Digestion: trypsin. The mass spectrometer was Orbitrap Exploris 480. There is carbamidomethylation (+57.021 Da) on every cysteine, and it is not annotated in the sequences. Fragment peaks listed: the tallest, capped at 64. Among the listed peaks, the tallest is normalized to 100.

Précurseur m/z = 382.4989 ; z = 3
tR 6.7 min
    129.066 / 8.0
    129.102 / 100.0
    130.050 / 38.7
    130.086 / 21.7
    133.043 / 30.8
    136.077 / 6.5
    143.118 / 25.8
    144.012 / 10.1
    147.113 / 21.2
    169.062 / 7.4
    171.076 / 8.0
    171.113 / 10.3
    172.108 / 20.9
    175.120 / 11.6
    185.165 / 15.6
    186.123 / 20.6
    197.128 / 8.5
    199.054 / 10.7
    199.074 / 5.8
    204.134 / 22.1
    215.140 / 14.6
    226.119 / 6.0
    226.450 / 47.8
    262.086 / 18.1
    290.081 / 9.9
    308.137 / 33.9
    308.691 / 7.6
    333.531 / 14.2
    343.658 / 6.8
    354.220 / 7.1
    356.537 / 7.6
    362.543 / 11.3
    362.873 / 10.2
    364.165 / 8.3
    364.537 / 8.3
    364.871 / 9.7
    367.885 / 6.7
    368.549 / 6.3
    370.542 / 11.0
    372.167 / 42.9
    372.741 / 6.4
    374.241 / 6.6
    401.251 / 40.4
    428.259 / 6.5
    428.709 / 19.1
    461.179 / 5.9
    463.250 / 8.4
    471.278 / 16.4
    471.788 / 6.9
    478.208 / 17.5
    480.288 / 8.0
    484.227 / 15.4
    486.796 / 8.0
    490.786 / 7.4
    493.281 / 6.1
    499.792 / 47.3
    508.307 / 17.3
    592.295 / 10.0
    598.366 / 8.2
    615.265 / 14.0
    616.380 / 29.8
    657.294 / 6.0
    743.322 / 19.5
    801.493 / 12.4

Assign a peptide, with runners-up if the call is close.
1) CEIGAHNCGK (99%)

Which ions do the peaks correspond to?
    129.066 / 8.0 ?
    129.102 / 100.0 y1-H2O
    130.050 / 38.7 ?
    130.086 / 21.7 y1-NH3
    133.043 / 30.8 a1
    136.077 / 6.5 ?
    143.118 / 25.8 ?
    144.012 / 10.1 ?
    147.113 / 21.2 y1
    169.062 / 7.4 ?
    171.076 / 8.0 ?
    171.113 / 10.3 ?
    172.108 / 20.9 ?
    175.120 / 11.6 ?
    185.165 / 15.6 ?
    186.123 / 20.6 y2-H2O
    197.128 / 8.5 ?
    199.054 / 10.7 ?
    199.074 / 5.8 ?
    204.134 / 22.1 y2
    215.140 / 14.6 ?
    226.119 / 6.0 ?
    226.450 / 47.8 ?
    262.086 / 18.1 a2
    290.081 / 9.9 b2
    308.137 / 33.9 y5^2
    308.691 / 7.6 ?
    333.531 / 14.2 ?
    343.658 / 6.8 y6^2
    354.220 / 7.1 ?
    356.537 / 7.6 ?
    362.543 / 11.3 ?
    362.873 / 10.2 ?
    364.165 / 8.3 y3
    364.537 / 8.3 ?
    364.871 / 9.7 ?
    367.885 / 6.7 ?
    368.549 / 6.3 ?
    370.542 / 11.0 ?
    372.167 / 42.9 y7^2
    372.741 / 6.4 ?
    374.241 / 6.6 ?
    401.251 / 40.4 ?
    428.259 / 6.5 ?
    428.709 / 19.1 y8^2
    461.179 / 5.9 y4-NH3
    463.250 / 8.4 ?
    471.278 / 16.4 ?
    471.788 / 6.9 ?
    478.208 / 17.5 y4
    480.288 / 8.0 ?
    484.227 / 15.4 y9-H2O^2
    486.796 / 8.0 ?
    490.786 / 7.4 ?
    493.281 / 6.1 ?
    499.792 / 47.3 ?
    508.307 / 17.3 ?
    592.295 / 10.0 ?
    598.366 / 8.2 ?
    615.265 / 14.0 y5
    616.380 / 29.8 ?
    657.294 / 6.0 ?
    743.322 / 19.5 y7
    801.493 / 12.4 ?

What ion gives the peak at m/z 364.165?
Peak at m/z 364.165, assigned y3: the last 3 residues (CGK), charge 1+.